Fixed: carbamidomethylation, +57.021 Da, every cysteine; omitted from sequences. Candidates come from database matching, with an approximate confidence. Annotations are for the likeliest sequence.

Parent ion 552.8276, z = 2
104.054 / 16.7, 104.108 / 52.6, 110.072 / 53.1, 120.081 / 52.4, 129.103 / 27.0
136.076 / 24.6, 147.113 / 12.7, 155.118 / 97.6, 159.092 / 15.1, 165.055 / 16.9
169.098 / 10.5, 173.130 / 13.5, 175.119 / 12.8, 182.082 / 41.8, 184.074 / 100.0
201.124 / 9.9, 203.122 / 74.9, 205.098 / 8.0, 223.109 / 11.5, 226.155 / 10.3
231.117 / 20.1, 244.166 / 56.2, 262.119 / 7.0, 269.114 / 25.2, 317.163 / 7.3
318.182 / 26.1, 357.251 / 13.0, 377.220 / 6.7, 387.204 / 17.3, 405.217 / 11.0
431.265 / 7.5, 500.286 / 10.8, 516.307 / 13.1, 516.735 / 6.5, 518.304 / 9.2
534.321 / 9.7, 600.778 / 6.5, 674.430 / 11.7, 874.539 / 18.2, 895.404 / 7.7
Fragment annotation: y1 +K = 147.11, y2 +P = 244.17, y3 +L = 357.25, y6 +GFL = 674.43, y8 +SL = 874.54, b2 +VM = 231.12, y1-H2O = 129.10, y2-H2O = 226.16, a2 = 203.12, int. LGF = 318.18, int. SLGF = 405.22, int. LGFL = 431.27, imm(M) = 104.05, imm(F) = 120.08
Best candidate: VMSLGFLLPK
Confidence: very strong
Other contenders: none
Modified residues: none | Chemical formula: C53H89N11O12S | Intensity explained: 38% | From protein: Cytosolic Fe-S cluster assembly factor cfd1 (cfd1, Q8X0F1) | Position in protein: 88-97 | Order not fixed by the main ion series: V1-M2, S3-L4, G5-L7

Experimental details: This sample is of Neurospora crassa origin. Proteolysis was carried out with trypsin. Analysis was carried out on Q Exactive.